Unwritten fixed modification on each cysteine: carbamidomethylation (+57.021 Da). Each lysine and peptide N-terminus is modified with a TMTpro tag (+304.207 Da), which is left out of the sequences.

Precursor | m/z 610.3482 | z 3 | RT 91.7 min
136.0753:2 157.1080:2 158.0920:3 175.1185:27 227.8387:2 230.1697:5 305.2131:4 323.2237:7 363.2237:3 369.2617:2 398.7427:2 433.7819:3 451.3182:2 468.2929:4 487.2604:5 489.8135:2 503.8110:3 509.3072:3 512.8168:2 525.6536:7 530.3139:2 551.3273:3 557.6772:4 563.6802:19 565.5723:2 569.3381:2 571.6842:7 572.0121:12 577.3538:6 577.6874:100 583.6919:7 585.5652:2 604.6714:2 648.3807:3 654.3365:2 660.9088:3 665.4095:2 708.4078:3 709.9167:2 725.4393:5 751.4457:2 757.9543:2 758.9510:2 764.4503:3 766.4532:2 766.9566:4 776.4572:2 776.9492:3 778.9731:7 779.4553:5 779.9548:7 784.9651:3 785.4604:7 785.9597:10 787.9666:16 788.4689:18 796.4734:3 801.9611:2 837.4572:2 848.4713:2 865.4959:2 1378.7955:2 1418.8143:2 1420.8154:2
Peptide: KES[+79.9663]APPSLRR (0.99)
Modifications: phosphorylation on S3
Mass error: +0.6 ppm
Backbone bonds with an ion: 5 of 9
Protein: Histone deacetylase 7 (HDAC7, Q8WUI4)
Protein positions: 179-188
Neutral mass: 1828.023 Da
Residues whose order the peaks leave open: P5-R9
Ion assignments: 577.69: precursor-H3PO4^3, 175.12: y_1, 778.97: b_9-H3PO4^2, 779.46: y_7-NH3, 725.44: y_6, 468.29: b_3-H3PO4^2, 305.21: cleaved tag, 503.81: b_4-H3PO4^2, 551.33: int(PPSLR), 433.78: b_2^2, 796.47: y_7, 363.22: y_6^2, 158.09: y_1-NH3, 708.41: y_6-NH3, 604.67: precursor-NH3^3, 157.11: y_1-H2O, 369.26: b_1^2, 865.50: y_8-H3PO4, 398.74: y_7^2

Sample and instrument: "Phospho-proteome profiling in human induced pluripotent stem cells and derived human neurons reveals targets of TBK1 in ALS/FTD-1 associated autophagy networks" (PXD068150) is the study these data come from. Species: Homo sapiens. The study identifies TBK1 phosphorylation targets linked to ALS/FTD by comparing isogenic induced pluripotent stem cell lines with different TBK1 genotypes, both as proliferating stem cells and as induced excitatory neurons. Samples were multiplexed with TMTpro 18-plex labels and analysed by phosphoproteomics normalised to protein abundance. Sample details: method: TMTpro 18-plex, Orbitrap HCD MS2. Proteins were cut into peptides with trypsin. Fragmentation | HCD.